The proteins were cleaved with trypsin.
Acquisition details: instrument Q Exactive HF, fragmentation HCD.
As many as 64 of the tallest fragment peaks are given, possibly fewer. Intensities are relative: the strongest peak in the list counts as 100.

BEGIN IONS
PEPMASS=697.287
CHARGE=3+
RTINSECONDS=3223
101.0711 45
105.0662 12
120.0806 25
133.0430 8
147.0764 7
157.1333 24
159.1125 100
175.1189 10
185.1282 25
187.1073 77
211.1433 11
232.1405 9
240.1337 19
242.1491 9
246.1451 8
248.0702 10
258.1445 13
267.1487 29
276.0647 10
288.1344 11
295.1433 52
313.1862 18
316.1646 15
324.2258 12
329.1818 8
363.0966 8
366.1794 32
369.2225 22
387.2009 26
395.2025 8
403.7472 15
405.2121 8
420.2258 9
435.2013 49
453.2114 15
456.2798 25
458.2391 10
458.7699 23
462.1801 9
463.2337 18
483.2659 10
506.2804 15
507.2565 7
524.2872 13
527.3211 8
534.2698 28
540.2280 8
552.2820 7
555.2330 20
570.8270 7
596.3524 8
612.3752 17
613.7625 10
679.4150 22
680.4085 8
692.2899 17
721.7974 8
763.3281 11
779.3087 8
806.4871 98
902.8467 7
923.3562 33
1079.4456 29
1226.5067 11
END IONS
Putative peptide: SVVSC[Carbamidomethyl]DTDFGVC[Carbamidomethyl]AHC[Carbamidomethyl]YGR, probability 99%
Formula: C85H128N26O30S3
Monoisotopic mass: 2088.8452 Da
Matched intensity: 33%
Bond coverage: 13 of 17
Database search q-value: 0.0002
Measured neutral mass: 2088.839 Da
Order taken from the database: S1-V2, S4-C5, T7-D8, G10-V11
Fragment ions:
120.0806,imm F
133.0430,imm C(cam)
159.1125,a2
175.1189,y1
187.1073,b2
232.1405,y2
363.0966,int. SC[Carbamidomethyl]D
395.2025,y3
462.1801,y7²⁺
540.2280,y9²⁺
555.2330,y4
613.7625,y10²⁺
692.2899,y5
721.7974,y12²⁺
763.3281,y6
779.3087,y13²⁺
902.8467,y15²⁺
923.3562,y7
1079.4456,y9
1226.5067,y10